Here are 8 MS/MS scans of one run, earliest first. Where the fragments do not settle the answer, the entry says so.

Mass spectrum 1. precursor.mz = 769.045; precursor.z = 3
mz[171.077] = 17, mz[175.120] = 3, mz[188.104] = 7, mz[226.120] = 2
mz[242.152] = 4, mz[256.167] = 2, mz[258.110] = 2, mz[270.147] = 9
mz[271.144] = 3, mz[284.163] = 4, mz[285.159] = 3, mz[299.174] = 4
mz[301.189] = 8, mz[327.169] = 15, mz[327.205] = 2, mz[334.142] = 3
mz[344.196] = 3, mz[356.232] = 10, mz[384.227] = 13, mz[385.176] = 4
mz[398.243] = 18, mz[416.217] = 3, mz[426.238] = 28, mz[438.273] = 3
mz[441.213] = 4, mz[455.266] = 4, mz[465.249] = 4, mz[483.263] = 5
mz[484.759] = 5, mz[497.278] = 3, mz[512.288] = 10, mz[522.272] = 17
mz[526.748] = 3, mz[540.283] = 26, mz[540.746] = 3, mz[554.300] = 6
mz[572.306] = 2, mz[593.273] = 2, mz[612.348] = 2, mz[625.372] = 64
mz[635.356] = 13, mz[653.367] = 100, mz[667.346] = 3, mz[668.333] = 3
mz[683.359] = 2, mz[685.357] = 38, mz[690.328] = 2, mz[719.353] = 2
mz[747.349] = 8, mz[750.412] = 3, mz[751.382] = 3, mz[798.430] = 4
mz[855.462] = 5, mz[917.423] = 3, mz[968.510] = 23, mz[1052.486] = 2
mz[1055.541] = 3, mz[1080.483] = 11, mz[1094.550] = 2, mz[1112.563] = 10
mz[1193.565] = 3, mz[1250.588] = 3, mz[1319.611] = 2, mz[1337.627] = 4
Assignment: GP[Oxidation]PGDHGLP[Oxidation]GYLGSP[Oxidation]GIP[Oxidation]GVDGPK (weak, 50%); else GPP[Oxidation]GDHGLP[Oxidation]GYLGSP[Oxidation]GIP[Oxidation]GVDGPK (very weak, 20%); else something else (very weak, 30%)
The peaks do not settle the modification site.
Interpreted peaks for the leading candidate: 301.189 [y3 +GPK], 416.217 [y4 +D], 572.306 [y6 +GV], 685.357 [y7 +P[Oxidation]], 798.430 [y8 +I], 855.462 [y9 +G], 968.510 [y10 +P[Oxidation]], 484.759 [y10²⁺], 1055.541 [y11 +S], 1112.563 [y12 +G], 171.077 [b2 +GP[Oxidation]], 747.349 [b8], 917.423 [b10 +P[Oxidation]G], 1080.483 [b11 +Y], 540.746 [b11²⁺], 1193.565 [b12 +L], 1250.588 [b13 +G], 1337.627 [b14 +S], 284.163 [y3-NH3], 497.278 [y5-H2O], 554.300 [y6-H2O], 667.346 [y7-H2O], 668.333 [y7-NH3], 1094.550 [y12-H2O], 1319.611 [b14-H2O], 719.353 [a8], 1052.486 [a11], 258.110 [int GSP[Oxidation]], 270.147 [int P[Oxidation]GV], 334.142 [int P[Oxidation]GY], 385.176 [int P[Oxidation]GVD]

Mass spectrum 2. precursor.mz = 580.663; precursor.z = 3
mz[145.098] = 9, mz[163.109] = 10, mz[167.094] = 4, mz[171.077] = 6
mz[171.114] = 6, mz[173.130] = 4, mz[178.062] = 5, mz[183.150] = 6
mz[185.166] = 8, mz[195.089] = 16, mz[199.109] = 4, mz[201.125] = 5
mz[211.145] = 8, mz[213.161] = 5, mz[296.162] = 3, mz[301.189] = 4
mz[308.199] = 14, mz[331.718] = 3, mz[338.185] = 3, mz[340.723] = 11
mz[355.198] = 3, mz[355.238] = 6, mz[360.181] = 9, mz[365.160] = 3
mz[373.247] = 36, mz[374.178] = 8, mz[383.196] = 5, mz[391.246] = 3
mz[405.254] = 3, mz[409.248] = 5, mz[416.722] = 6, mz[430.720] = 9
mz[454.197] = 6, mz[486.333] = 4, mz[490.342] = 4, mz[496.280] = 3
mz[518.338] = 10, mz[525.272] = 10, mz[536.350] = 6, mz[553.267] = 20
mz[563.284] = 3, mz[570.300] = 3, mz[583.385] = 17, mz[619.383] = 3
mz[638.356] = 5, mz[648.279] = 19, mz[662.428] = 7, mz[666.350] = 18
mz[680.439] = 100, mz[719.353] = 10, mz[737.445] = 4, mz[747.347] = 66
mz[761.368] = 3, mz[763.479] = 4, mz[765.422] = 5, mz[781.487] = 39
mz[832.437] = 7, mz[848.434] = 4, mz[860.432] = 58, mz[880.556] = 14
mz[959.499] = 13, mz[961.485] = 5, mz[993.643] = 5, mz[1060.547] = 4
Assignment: GHP[Oxidation]GP[Oxidation]P[Oxidation]GVLVTPPLP[Oxidation]LK (moderate, 75%); else something else (very weak, 25%)
Interpreted peaks: 373.247 [y3 +P[Oxidation]LK], 486.333 [y4 +L], 583.385 [y5 +P], 680.439 [y6 +P], 340.723 [y6²⁺], 781.487 [y7 +T], 391.246 [y7²⁺], 880.556 [y8 +V], 993.643 [y9 +L], 195.089 [b2 +GH], 365.160 [b4 +P[Oxidation]G], 648.279 [b7 +P[Oxidation]P[Oxidation]G], 747.347 [b8 +V], 374.178 [b8²⁺], 860.432 [b9 +L], 430.720 [b9²⁺], 959.499 [b10 +V], 1060.547 [b11 +T], 355.238 [y3-H2O], 763.479 [y7-H2O], 570.300 [b12-H2O²⁺], 167.094 [a2], 719.353 [a8], 832.437 [a9], 171.077 [int P[Oxidation]G], 171.114 [int TP-CO], 173.130 [int VT-CO], 183.150 [int PL-CO], 185.166 [int VL-CO], 199.109 [int TP], 201.125 [int VT], 211.145 [int PL], 213.161 [int VL], 296.162 [int TPP], 308.199 [int PPL], 383.196 [int P[Oxidation]P[Oxidation]GV], 409.248 [int TPPL], 454.197 [int P[Oxidation]GP[Oxidation]P[Oxidation]G], 496.280 [int P[Oxidation]P[Oxidation]GVL], 553.267 [int P[Oxidation]GP[Oxidation]P[Oxidation]GV]

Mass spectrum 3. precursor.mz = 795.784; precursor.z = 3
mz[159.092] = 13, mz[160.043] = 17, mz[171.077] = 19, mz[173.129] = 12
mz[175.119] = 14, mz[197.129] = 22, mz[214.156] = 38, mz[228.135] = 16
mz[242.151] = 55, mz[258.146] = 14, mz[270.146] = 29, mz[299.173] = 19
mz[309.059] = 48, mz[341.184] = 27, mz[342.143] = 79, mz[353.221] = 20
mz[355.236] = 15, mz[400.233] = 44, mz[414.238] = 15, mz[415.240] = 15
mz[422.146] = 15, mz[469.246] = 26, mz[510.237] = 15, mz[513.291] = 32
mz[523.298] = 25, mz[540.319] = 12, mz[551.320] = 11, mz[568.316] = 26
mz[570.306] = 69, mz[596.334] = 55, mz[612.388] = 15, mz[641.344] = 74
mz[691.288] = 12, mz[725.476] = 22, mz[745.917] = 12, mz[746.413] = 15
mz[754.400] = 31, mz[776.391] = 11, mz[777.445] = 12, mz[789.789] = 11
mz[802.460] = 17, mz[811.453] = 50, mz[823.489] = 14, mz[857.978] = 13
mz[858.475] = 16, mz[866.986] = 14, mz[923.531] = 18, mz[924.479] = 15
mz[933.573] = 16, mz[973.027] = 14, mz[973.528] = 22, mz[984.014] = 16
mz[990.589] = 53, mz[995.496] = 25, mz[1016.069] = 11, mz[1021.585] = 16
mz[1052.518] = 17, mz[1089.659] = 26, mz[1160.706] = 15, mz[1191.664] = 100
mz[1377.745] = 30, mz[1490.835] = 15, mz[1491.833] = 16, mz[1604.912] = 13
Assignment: QLINALQ[Deamidated]IN[Deamidated]NTAVGHALVLPAGR (weak, 55%); else QLINALQ[Deamidated]INN[Deamidated]TAVGHALVLPAGR (weak, 40%)
The peaks do not settle the modification site.
Interpreted peaks for the leading candidate: 175.119 [y1 +R], 400.233 [y4 +PAG], 612.388 [y6 +VL], 725.476 [y7 +L], 933.573 [y9 +HA], 990.589 [y10 +G], 1089.659 [y11 +V], 1160.706 [y12 +A], 1490.835 [y15 +N[Deamidated]NT], 745.917 [y15²⁺], 802.460 [y16²⁺ +I], 866.986 [y17²⁺ +Q[Deamidated]], 923.531 [y18²⁺ +L], 1016.069 [y20²⁺ +NA], 242.151 [b2 +QL], 355.236 [b3 +I], 540.319 [b5 +NA], 857.978 [y17-H2O²⁺], 858.475 [y17-NH3²⁺], 523.298 [b5-NH3], 1377.745 [b13-H2O], 214.156 [a2], 789.789 [p-H2O³⁺], 228.135 [int AVG], 299.173 [int INA], 746.413 [y15²⁺ iso1], 1491.833 [y15 iso1]

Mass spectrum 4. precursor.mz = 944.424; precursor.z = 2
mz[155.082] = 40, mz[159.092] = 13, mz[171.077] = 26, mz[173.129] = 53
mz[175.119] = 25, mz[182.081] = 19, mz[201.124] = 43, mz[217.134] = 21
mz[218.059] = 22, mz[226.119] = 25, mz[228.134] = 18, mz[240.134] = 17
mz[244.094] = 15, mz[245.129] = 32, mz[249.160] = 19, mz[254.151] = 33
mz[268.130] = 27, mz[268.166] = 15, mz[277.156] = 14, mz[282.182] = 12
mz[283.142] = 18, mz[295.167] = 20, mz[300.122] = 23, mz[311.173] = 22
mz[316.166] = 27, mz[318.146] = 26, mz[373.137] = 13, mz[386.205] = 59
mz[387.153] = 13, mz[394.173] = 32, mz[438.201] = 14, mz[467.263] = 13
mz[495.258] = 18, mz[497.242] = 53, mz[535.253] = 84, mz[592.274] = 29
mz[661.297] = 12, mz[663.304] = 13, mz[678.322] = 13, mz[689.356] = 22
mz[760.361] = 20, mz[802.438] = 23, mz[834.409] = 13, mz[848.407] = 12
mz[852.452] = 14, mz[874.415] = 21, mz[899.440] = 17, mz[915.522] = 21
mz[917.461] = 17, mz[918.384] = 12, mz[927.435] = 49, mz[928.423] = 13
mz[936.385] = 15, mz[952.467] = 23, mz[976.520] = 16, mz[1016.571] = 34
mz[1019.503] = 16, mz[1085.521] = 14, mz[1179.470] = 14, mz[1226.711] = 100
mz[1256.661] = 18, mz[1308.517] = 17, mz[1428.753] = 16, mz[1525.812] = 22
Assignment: GC[Carbamidomethyl]IEM[Oxidation]DTLNEEVVSLY (moderate, 80%); else something else (very weak, 20%)
Interpreted peaks: 182.081 [y1 +Y], 295.167 [y2 +L], 952.467 [y8], 218.059 [b2 +GC[Carbamidomethyl]], 936.385 [b8], 1179.470 [b10 +NE], 1308.517 [b11 +E], 277.156 [y2-H2O]

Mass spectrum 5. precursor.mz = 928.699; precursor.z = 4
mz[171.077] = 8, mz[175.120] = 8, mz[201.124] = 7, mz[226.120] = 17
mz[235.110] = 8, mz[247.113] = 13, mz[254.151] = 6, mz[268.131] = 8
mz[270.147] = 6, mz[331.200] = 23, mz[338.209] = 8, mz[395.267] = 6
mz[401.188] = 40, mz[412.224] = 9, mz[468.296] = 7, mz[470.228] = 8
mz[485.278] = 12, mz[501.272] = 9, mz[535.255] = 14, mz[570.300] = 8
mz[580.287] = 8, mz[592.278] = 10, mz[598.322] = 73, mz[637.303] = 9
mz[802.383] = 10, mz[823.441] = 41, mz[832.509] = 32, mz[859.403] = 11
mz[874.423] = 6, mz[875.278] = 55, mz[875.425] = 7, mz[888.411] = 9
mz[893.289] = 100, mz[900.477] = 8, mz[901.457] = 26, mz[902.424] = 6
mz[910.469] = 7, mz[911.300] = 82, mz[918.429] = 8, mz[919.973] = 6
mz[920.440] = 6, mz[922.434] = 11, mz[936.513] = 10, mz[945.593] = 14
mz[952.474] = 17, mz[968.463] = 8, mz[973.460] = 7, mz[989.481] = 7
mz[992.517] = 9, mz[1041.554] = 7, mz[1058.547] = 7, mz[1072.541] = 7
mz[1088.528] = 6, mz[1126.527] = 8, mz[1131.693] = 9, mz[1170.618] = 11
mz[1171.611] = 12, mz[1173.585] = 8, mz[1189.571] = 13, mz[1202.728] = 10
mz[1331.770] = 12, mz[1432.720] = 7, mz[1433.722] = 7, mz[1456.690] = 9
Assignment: TGDAGPVGPP[Oxidation]GP[Oxidation]PGP[Oxidation]PGPP[Oxidation]GPPSAGFDFSFLPQPPQEK (very weak, 10%); else TGDAGPVGPP[Oxidation]GPP[Oxidation]GP[Oxidation]PGPPGP[Oxidation]PSAGFDFSFLPQPPQEK (very weak, 10%); else TGDAGPVGPP[Oxidation]GP[Oxidation]PGPP[Oxidation]GPPGP[Oxidation]PSAGFDFSFLPQPPQEK (very weak, 10%); else something else (moderate, 70%)
The peaks do not settle the modification site.
Interpreted peaks for the leading candidate: 501.272 [y4], 598.322 [y5 +P], 823.441 [y7 +PQ], 412.224 [y7²⁺], 936.513 [y8 +L], 1170.618 [y10 +SF], 1432.720 [y12 +DF], 922.434 [b11], 1189.571 [b14 +P[Oxidation]PG], 1456.690 [b17 +P[Oxidation]PG], 580.287 [b7-H2O], 637.303 [b8-H2O], 226.120 [int AGP], 254.151 [int GPV], 268.131 [int GPP[Oxidation]], 535.255 [int PP[Oxidation]GP[Oxidation]PG], 1433.722 [y12 iso1]

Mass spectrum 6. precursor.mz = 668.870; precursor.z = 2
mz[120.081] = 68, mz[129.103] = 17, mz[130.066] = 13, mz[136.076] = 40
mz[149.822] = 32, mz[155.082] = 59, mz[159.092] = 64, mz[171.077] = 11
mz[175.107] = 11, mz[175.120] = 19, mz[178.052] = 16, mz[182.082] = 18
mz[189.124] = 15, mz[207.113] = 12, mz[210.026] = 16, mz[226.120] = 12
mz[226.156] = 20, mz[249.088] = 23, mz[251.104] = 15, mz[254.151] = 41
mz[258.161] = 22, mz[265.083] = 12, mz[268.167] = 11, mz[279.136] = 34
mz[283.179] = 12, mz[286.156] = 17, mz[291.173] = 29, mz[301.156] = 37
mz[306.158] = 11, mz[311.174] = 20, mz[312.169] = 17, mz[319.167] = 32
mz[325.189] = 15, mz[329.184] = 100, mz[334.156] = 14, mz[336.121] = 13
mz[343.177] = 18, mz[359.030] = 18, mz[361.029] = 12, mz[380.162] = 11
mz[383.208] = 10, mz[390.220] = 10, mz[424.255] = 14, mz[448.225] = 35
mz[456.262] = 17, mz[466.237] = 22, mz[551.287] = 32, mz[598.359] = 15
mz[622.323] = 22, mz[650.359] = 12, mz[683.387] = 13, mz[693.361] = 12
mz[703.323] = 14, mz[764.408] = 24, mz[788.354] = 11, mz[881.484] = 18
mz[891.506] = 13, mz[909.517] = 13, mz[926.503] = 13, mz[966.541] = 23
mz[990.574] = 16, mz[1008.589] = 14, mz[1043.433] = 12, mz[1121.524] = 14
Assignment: WVGLPPNIEAAAV (weak, 60%); else something else (weak, 40%)
Interpreted peaks: 189.124 [y2 +AV], 881.484 [y9], 286.156 [b2 +WV], 343.177 [b3 +G], 456.262 [b4 +L], 650.359 [b6 +PP], 764.408 [b7 +N], 258.161 [a2], 159.092 [imm W]

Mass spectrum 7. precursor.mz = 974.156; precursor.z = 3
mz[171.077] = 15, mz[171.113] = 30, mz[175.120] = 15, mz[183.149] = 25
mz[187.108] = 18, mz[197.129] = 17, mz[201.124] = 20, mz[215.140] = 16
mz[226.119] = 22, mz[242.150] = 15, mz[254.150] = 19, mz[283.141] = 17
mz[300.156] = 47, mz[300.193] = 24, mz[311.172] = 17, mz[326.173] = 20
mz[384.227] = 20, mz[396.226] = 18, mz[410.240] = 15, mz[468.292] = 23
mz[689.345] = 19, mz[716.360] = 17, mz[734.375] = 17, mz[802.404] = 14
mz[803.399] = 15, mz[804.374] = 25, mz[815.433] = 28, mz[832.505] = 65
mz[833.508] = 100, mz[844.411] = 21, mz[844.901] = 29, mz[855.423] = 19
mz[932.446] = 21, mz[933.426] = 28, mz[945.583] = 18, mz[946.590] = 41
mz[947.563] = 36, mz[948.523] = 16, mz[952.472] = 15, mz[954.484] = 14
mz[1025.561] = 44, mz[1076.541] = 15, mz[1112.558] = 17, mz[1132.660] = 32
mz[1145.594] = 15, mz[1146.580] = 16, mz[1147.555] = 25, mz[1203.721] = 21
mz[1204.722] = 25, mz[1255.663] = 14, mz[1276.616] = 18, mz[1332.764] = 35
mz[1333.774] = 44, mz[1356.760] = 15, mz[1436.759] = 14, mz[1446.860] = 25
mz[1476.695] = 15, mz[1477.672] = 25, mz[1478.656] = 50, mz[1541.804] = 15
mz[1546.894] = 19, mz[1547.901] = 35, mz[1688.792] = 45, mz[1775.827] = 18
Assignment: AVEIYASVAQLSPLDSETLEN[Deamidated]EAN[Deamidated]NIK (weak, 45%); else AVEIYASVAQLSPLDSETLEN[Deamidated]EANN[Deamidated]IK (weak, 40%); else something else (very weak, 15%)
The peaks do not settle the modification site.
Interpreted peaks for the leading candidate: 689.345 [y6], 804.374 [y7 +N[Deamidated]], 933.426 [y8 +E], 1147.555 [y10 +TL], 1276.616 [y11 +E], 1478.656 [y13 +DS], 1688.792 [y15 +PL], 844.901 [y15²⁺], 1775.827 [y16 +S], 171.113 [b2 +AV], 300.156 [b3 +E], 734.375 [b7], 716.360 [b7-H2O], 815.433 [b8-H2O], 326.173 [int PLD]

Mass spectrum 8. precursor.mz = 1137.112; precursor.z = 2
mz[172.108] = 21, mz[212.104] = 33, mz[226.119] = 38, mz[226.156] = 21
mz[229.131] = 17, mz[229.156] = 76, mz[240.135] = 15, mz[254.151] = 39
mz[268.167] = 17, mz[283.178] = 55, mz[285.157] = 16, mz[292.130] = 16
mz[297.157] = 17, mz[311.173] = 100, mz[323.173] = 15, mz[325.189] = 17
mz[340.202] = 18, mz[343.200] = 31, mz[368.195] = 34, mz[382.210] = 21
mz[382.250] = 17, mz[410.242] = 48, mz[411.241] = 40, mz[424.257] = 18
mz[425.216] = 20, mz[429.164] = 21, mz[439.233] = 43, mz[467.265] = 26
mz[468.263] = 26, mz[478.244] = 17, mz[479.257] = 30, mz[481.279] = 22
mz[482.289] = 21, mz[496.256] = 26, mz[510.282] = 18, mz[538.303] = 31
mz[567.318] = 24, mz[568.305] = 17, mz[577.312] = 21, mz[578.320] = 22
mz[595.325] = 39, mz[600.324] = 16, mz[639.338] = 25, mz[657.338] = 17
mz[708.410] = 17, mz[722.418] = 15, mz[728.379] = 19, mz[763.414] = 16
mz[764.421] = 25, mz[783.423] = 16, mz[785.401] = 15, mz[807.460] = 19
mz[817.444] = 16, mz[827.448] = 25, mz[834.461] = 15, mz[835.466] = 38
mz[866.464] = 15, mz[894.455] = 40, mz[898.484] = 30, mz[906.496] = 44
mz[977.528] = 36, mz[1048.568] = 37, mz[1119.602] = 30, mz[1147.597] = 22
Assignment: APGVGGAFAGIPGVGPFGGPQPGVPL (moderate, 80%); else something else (very weak, 20%)
Interpreted peaks: 229.156 [y2 +PL], 764.421 [y8], 226.119 [b3 +APG], 325.189 [b4 +V], 382.210 [b5 +G], 439.233 [b6 +G], 657.338 [b8 +AF], 728.379 [b9 +A], 785.401 [b10 +G], 898.484 [b11 +I], 977.528 [b12-H2O], 212.104 [int GGP], 254.151 [int PGV], 268.167 [int GIP], 285.157 [int VGGA], 311.173 [int PGVG], 323.173 [int PQP], 368.195 [int PGVGG]

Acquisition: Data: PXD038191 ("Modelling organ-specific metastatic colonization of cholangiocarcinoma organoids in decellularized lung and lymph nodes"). The sample was prepared from Homo sapiens. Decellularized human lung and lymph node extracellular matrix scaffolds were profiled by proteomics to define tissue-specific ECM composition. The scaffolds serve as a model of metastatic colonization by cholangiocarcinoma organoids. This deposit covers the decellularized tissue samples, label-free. Experimental condition: material: decellularized lung tissue. For digestion, trypsin was used. MS/MS on Orbitrap Fusion Lumos, fragmentation by HCD.